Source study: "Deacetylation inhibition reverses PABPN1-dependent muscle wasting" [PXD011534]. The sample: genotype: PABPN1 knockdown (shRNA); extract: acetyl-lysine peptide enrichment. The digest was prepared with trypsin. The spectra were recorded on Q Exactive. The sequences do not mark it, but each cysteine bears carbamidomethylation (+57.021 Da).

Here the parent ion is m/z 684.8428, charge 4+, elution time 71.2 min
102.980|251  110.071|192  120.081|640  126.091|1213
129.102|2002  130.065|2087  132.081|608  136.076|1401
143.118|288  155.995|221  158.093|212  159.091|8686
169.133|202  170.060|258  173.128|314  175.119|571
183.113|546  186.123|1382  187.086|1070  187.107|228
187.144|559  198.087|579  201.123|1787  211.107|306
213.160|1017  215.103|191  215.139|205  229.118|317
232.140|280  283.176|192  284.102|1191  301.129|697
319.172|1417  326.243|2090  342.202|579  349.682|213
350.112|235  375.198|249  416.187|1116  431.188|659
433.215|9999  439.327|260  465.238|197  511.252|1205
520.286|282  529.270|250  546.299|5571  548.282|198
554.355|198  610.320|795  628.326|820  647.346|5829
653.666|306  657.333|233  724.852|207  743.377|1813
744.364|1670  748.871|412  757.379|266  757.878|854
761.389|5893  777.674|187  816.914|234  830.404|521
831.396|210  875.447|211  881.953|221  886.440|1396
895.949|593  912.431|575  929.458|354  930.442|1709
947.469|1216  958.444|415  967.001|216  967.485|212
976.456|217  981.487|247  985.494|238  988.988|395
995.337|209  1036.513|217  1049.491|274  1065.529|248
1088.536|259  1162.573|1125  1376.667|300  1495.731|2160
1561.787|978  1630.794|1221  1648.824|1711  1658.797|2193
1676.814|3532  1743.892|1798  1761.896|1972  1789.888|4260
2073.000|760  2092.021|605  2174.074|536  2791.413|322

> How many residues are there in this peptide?
Number of residues: 23.

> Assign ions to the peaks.
175.119 -> y1 +R, 232.140 -> y2 +G, 319.172 -> y3 +S, 433.215 -> y4 +N, 546.299 -> y5 +L, 647.346 -> y6 +T, 761.389 -> y7 +N, 947.469 -> y8 +W, 229.118 -> b2 +EV, 628.326 -> b6, 757.379 -> b13²⁺, 1676.814 -> b14 +Y, 1789.888 -> b15 +I, 158.093 -> y1-NH3, 416.187 -> y4-NH3, 743.377 -> y7-H2O, 744.364 -> y7-NH3, 929.458 -> y8-H2O, 930.442 -> y8-NH3, 465.238 -> y8-H2O²⁺, 2092.021 -> y17-NH3, 211.107 -> b2-H2O, 511.252 -> b5-H2O, 610.320 -> b6-H2O, 1495.731 -> b13-H2O, 748.871 -> b13-NH3²⁺, 1658.797 -> b14-H2O, 886.440 -> b15-H2O²⁺, 2073.000 -> b17-NH3, 1036.513 -> b17-H2O²⁺, 201.123 -> a2, 1648.824 -> a14, 1761.896 -> a15, 186.123 -> int. GK, 187.107 -> int. VS, 187.144 -> int. TL-CO, 215.103 -> int. DV, 215.139 -> int. TL, 301.129 -> int. WN, 548.282 -> int. LRDY, 126.091 -> immonium K(ac)-NH3, 136.076 -> immonium Y, 143.118 -> immonium K(ac), 159.091 -> immonium W

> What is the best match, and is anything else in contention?
* EVGKDVSDEK[Acetyl]LRDYIWNTLNSGR - firm, 99%